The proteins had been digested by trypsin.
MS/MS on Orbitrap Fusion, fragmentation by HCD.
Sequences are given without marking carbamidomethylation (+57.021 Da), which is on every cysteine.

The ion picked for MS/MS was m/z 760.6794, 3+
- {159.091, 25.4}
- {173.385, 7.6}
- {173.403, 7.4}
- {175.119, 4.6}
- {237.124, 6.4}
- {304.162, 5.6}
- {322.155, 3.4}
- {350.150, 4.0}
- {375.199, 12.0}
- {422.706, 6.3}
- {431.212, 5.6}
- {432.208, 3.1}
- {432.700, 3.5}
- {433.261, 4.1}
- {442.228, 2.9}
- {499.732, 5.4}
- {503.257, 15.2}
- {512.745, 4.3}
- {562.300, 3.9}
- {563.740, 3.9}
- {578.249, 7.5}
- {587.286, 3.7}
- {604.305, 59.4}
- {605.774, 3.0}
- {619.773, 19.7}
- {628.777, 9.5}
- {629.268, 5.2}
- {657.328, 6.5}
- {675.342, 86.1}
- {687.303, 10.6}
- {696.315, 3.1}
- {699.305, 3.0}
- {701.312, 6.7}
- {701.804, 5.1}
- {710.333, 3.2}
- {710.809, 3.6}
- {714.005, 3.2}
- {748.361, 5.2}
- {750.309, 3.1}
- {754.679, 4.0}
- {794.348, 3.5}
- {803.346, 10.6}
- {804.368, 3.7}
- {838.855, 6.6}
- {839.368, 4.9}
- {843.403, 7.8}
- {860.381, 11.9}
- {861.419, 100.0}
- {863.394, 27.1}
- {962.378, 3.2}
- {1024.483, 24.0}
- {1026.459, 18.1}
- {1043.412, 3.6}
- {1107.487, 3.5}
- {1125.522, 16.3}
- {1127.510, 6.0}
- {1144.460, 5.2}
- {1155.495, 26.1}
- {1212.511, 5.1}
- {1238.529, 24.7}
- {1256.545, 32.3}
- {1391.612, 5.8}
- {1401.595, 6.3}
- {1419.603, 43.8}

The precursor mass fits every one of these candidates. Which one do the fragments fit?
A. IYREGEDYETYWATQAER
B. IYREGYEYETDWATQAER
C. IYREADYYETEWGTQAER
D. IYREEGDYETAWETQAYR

Candidate A, IYREGEDYETYWATQAER. b and y ions matched: 23 for A, 13 for B, 9 for C and 13 for D.

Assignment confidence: near certain
Fragment assignments: immonium W = 159.091, y_1 = 175.119, y_2 = 304.162, int(YW-CO) = 322.155, int(YW) = 350.150, y_3 = 375.199, y_7-NH3^2+ = 422.706, y_7^2+ = 431.212, b_3 = 433.261, y_4 = 503.257, y_8^2+ = 512.745, b_4 = 562.300, b_9^2+ = 578.249, y_5-NH3 = 587.286, y_5 = 604.305, b_10-H2O^2+ = 619.773, b_10^2+ = 628.777, y_6-H2O = 657.328, y_6 = 675.342, b_11-H2O^2+ = 701.312, b_11-NH3^2+ = 701.804, b_6 = 748.361, precursor-H2O^3+ = 754.679, b_12-H2O^2+ = 794.348, b_12^2+ = 803.346, b_13^2+ = 838.855, y_7-H2O = 843.403, y_7 = 861.419, b_7 = 863.394, y_8 = 1024.483, b_8 = 1026.459, y_9 = 1125.522, b_9 = 1155.495, b_10-H2O = 1238.529, b_10 = 1256.545, a_11 = 1391.612, b_11-H2O = 1401.595, b_11 = 1419.603